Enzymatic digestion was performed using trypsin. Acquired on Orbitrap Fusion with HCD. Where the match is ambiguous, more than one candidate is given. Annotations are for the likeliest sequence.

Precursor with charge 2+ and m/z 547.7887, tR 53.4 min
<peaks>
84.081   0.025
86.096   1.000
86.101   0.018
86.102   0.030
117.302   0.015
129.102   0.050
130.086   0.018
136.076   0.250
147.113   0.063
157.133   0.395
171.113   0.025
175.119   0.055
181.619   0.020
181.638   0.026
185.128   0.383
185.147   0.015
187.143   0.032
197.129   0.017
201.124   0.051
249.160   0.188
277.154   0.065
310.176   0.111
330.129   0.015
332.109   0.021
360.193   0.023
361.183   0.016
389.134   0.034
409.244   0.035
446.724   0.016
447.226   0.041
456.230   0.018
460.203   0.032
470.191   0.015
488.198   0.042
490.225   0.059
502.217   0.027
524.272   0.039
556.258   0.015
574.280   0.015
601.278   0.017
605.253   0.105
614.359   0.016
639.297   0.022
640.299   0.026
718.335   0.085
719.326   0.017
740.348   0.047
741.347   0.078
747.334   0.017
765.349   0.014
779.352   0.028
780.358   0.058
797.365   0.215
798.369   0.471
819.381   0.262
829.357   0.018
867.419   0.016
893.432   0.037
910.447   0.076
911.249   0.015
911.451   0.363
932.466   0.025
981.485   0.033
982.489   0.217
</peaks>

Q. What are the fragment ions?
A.
  147.11 y1
  310.18 y2
  409.24 y3
  524.27 y4
  639.30 y5
  740.35 y6
  797.37 y7
  910.45 y8
  981.49 y9
  185.13 b2
  129.10 y1-H2O
  130.09 y1-NH3
  779.35 y7-H2O
  893.43 y8-NH3
  446.72 y8-H2O 2+
  157.13 a2
  171.11 IG internal
  330.13 DDV internal
  332.11 TDD internal
  84.08 Imm-K-NH3
  86.10 Imm-L/I
  136.08 Imm-Y

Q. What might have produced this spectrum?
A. IAIGTDDVYK (very high)

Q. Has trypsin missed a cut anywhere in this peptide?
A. The peptide contains none.

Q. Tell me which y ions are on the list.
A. y1, y2, y3, y4, y5, y6, y7, y8 and y9.